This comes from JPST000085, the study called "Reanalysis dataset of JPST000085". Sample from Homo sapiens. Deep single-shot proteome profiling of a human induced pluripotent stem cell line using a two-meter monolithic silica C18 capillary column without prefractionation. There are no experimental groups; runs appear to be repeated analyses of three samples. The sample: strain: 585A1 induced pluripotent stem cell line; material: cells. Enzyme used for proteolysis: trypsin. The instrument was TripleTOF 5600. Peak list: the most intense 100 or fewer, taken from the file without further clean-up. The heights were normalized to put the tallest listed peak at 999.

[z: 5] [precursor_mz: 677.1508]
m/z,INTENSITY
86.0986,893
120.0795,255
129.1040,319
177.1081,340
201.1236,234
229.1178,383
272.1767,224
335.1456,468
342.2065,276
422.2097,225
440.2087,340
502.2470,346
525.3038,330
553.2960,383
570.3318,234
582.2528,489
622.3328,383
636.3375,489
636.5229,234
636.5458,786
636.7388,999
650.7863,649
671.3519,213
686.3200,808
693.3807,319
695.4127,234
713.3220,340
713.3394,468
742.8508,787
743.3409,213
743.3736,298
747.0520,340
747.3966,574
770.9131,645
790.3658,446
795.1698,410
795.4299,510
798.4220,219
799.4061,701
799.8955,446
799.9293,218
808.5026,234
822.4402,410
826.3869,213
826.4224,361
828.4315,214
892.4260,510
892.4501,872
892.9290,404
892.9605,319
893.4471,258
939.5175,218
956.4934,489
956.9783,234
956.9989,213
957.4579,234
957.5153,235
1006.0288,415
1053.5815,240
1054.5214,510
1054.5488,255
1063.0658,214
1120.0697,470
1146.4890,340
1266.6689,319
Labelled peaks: 335.15 y2 +C(+57.02)R | 790.37 y6 | 502.25 y8^2 +GR | 582.25 y9^2 +C(+57.02) | 650.79 y10^2 +H | 686.32 y11^2 +A | 742.85 y12^2 +L | 799.41 y13^2 +L | 892.43 y14^2 +W | 956.49 y15^2 +K | 1006.03 y16^2 +V | 1120.07 y18^2 +DL | 747.05 y18^3 | 822.44 y20^3 +LL | 799.93 b15^2 | 1146.49 y9-NH3 | 342.21 LLD internal | 86.10 immonium L/I | 120.08 immonium F | 892.93 y14^2 13C | 957.00 y15^2 13C
Shortlist:
1. GFPPSASLC(+57.02)LLDLVKWLLAHC(+57.02)GRPQTEC(+57.02)R (good)
Calculated monoisotopic mass: 3380.6944 Da
Error: +6.8 ppm
Cleavages seen: 13 of 28
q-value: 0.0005
Order taken from the database: G1-C9, D12-L13, G22-R23, P24-E27, C28-R29